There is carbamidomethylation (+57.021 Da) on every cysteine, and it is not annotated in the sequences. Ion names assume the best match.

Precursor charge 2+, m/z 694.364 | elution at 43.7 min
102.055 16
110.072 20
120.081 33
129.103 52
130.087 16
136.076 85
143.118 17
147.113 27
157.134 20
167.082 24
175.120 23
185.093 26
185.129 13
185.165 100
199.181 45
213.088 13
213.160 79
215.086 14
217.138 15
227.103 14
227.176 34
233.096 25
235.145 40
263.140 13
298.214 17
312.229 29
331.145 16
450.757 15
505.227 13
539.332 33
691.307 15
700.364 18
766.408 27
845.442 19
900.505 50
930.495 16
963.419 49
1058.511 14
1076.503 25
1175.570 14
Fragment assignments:
mz,ion
147.113,y1
505.227,y5
691.307,y6
963.419,y9
1076.503,y10
1175.570,y11
213.160,b2
312.229,b3
129.103,y1-H2O
130.087,y1-NH3
185.165,a2
102.055,immonium E
Peptide call: LVVIGSQWGDEGK [confident, 99%]
Calculated mass: 1386.7143 Da
Intensity explained: 38%
Cleavages seen: 6 of 12
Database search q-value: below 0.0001

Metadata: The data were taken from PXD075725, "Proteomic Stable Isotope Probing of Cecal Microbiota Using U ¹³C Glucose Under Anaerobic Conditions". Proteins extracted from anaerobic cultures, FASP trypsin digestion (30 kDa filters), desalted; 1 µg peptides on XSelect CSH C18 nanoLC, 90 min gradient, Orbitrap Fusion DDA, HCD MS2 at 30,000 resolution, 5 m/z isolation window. The digestion used trypsin. Instrument = Orbitrap Fusion Lumos; fragmentation = HCD.